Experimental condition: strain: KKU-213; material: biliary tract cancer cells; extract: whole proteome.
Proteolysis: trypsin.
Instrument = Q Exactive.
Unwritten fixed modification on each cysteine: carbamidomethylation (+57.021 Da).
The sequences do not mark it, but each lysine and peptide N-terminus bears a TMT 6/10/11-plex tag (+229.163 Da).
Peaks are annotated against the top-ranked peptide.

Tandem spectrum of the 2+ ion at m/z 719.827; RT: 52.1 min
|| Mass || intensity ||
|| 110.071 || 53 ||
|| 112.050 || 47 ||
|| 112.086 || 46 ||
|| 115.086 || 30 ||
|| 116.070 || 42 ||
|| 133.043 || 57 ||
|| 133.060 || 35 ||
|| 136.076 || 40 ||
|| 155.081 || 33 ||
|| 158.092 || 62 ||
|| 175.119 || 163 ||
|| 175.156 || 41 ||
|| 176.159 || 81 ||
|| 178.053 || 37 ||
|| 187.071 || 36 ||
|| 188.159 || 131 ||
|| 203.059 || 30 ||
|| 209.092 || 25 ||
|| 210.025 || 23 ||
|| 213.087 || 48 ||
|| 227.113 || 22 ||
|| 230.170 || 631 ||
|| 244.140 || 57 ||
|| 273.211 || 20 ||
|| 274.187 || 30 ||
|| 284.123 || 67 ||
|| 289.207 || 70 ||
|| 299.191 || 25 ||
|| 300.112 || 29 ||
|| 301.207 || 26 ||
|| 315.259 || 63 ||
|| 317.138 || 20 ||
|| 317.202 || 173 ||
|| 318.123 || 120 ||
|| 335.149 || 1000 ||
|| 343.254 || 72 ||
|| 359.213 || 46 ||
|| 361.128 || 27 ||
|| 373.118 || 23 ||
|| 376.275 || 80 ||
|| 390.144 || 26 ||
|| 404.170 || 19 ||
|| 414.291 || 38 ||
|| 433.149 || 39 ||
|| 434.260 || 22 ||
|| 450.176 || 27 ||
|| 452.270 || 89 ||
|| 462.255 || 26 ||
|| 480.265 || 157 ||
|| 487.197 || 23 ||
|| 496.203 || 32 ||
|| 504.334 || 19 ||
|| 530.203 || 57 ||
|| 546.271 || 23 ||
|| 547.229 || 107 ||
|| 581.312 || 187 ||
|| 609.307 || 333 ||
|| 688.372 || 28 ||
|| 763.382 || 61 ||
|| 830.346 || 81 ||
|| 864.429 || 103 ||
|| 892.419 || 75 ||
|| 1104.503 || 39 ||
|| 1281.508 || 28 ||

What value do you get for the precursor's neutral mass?
Result 1437.639 Da; calc: (m/z − 1.00728) × 2.

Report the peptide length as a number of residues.
It has 10 residues.

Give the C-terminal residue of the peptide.
Arginine (R)

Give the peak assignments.
y1 = 175.119 | y2 = 335.149 | y3 = 450.176 | y4 = 547.229 | y7 = 830.346 | b1 = 317.202 | b2 = 480.265 | b3 = 609.307 | b5 = 763.382 | b6 = 892.419 | b8 = 1104.503 | y1-17 = 158.092 | y2-18 = 317.138 | y2-17 = 318.123 | y3-17 = 433.149 | y4-17 = 530.203 | b2-18 = 462.255 | a1 = 289.207 | a2 = 452.270 | a3 = 581.312 | a6 = 864.429 | internal PG = 155.081 | internal GE = 187.071 | internal PN(+0.98) = 213.087 | internal EPG = 284.123 | internal PN(+0.98)C = 373.118 | internal PGEPN(+0.98) = 496.203 | Imm-R-17 = 112.086 | Imm-C(cam) = 133.043 | Imm-Y = 136.076 | cleaved tag = 230.170

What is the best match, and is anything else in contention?
SYEPGEPN(+0.98)CR
Probability: 0.99

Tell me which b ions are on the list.
b1, b2, b3, b5, b6 and b8.

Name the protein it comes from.
RNA-binding region-containing protein 3 (RNPC3, Q96LT9), residues 412 to 421.

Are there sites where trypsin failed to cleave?
There are none.